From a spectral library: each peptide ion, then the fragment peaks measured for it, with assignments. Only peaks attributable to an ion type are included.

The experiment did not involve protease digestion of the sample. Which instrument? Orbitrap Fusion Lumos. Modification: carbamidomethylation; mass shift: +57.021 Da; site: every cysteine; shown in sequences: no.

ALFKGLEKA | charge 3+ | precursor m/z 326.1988
120.081[1000] = F immonium / 157.133[652] = a2 / 185.128[65] = b2 / 201.123[90] = y2-NH3 / 218.149[362] = y2 / 299.207[85] = KGL internal /
300.154[67] = GLE internal / 314.686[72] = y6-NH3^2+ / 323.198[82] = y6^2+ / 329.181[137] = y3-H2O / 347.191[107] = y3 / 428.248[170] = KGLE internal /
460.278[42] = y4 / 499.284[55] = y5-H2O / 517.297[597] = y5 / 645.390[537] = y6 / 792.455[51] = y7
Conf.: 0.99

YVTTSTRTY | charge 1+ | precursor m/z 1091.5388
136.075[104] = Y immonium / 171.076[40] = TS-H2O internal / 185.091[61] = TT-H2O internal / 189.086[41] = TS internal / 201.122[37] = VT internal / 203.102[52] = TT internal /
235.143[203] = a2 / 263.138[201] = b2 / 283.127[53] = y2 / 364.186[149] = b3 / 439.228[92] = y3 / 447.222[155] = b4-H2O /
465.234[49] = b4 / 523.250[43] = y4-NH3 / 534.253[58] = b5-H2O / 540.278[92] = y4 / 610.281[33] = y5-NH3 / 627.308[86] = y5 /
711.333[43] = y6-NH3 / 728.357[73] = y6 / 781.420[95] = a7 / 792.387[47] = b7-NH3 / 809.413[321] = b7 / 812.372[45] = y7-NH3 /
829.406[62] = y7 / 882.467[226] = a8 / 893.431[35] = b8-NH3 / 910.461[186] = b8 / 928.471[1000] = y8 / 1073.523[597] = precursor-H2O /
1074.506[170] = precursor-NH3
Conf.: 0.99